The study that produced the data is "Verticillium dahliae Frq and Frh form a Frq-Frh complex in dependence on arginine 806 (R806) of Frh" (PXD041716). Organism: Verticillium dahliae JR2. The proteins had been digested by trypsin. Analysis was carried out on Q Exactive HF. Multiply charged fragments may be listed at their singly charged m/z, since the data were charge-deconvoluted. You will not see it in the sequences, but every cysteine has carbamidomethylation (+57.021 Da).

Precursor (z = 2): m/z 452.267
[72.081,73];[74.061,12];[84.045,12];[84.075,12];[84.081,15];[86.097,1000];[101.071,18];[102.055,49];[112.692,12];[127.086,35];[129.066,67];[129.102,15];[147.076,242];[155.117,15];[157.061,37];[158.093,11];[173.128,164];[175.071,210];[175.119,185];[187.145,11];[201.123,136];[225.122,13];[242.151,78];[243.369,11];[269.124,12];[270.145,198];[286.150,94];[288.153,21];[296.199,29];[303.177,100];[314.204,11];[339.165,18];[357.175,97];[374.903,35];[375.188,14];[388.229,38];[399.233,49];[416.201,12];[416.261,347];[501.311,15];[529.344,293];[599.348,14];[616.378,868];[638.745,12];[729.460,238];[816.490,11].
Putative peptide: SSLSIIQR
Confidence: secure, 99%
Close rivals: -
Calculated monoisotopic mass: 902.5185 Da
Matched intensity: 89%
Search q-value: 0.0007
Protein match: Single-stranded DNA-binding protein (BJF96_g4589, A0A2J8DKV1)
Position in protein: 115-122
Taxon: Verticillium dahliae
Observed mass: 902.519 Da
Assigned peaks: 84.045 -> imm. Q-NH3, 86.097 -> imm. L/I, 101.071 -> imm. Q, 147.076 -> a2, 157.061 -> b2-H2O, 158.093 -> y1-NH3, 173.128 -> int. SL-CO, 175.071 -> b2, 175.119 -> y1, 201.123 -> int. SL, 242.151 -> int. IQ, 270.145 -> b3-H2O, 286.150 -> y2-NH3, 288.153 -> b3, 303.177 -> y2, 357.175 -> b4-H2O, 375.188 -> b4, 399.233 -> y3-NH3, 416.261 -> y3, 529.344 -> y4, 599.348 -> y5-NH3, 616.378 -> y5, 729.460 -> y6, 816.490 -> y7